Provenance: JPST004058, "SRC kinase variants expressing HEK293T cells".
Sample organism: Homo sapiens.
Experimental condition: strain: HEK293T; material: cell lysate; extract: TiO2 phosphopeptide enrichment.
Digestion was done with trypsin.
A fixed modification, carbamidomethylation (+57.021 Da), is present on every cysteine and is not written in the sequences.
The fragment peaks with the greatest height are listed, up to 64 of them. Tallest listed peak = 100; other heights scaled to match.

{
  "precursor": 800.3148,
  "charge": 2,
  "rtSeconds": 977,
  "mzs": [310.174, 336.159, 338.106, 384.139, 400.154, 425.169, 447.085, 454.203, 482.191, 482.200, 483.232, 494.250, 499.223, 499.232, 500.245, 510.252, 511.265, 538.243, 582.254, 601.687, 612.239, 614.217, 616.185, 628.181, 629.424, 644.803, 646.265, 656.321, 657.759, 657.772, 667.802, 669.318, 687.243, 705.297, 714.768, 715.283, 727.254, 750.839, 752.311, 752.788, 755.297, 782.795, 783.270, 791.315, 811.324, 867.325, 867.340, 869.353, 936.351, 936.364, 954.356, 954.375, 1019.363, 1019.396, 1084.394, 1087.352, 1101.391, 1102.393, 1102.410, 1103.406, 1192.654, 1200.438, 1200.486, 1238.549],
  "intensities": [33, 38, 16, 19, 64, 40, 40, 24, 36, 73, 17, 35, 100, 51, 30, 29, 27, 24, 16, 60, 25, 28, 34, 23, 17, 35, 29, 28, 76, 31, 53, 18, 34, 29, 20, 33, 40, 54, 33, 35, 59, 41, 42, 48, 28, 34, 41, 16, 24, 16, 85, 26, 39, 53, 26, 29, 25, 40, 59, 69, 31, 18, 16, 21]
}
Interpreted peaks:
m/z 310.174: y2
m/z 510.252: y4
m/z 867.325: y6
m/z 954.356: y7
m/z 1101.391: y8
m/z 657.759: y10²⁺
m/z 714.768: y11²⁺
m/z 400.154: b4
m/z 499.223: b5
m/z 646.265: b6
m/z 936.351: y7-H2O
m/z 482.200: b5-NH3
m/z 715.283: b7-H2O
ID: GNNNVM[Oxidation]SNY[Phospho]EAYK, probability 98%
PTMs: oxidation on M6 and phosphorylation on Y9
Molecular formula: C63H95N18O27PS
Bonds covered: 8 of 12
Observed mass: 1598.615 Da